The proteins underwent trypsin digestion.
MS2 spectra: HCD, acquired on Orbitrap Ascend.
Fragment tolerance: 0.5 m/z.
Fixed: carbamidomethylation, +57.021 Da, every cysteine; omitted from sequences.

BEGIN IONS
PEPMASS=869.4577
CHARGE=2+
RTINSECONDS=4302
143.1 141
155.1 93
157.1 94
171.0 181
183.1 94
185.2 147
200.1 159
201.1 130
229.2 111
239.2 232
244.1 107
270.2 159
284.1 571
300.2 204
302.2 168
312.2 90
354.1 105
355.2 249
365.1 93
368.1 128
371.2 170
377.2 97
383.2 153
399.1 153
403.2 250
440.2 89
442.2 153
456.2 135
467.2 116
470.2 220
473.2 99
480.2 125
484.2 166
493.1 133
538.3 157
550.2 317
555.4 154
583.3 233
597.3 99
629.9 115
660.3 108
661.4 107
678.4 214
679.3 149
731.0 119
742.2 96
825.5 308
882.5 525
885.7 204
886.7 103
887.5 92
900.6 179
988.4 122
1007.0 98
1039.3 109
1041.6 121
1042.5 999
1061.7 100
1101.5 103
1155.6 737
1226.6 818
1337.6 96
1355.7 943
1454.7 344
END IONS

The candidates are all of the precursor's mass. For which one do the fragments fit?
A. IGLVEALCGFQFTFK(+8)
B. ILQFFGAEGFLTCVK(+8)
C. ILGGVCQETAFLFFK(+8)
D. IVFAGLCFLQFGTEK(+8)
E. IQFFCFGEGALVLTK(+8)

A (IGLVEALCGFQFTFK(+8)). Count of matched b and y ions: 17 for A, 2 for B, 5 for C, 4 for D and 4 for E.

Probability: 99%
Assignments:
  1042.5 y8
  1355.7 y11
  1226.6 y10
  1155.6 y9
  284.1 b3 or y2-H2O
  882.5 y7
  1454.7 y12
  550.2 y4
  825.5 y6
  403.2 y3
  355.2 a4
  583.3 b6
  171.0 b2
  302.2 y2
  484.2 a5
  555.4 a6
  383.2 b4
  143.1 a2
  660.3 y5-H2O
  1337.6 y11-H2O
  155.1 y1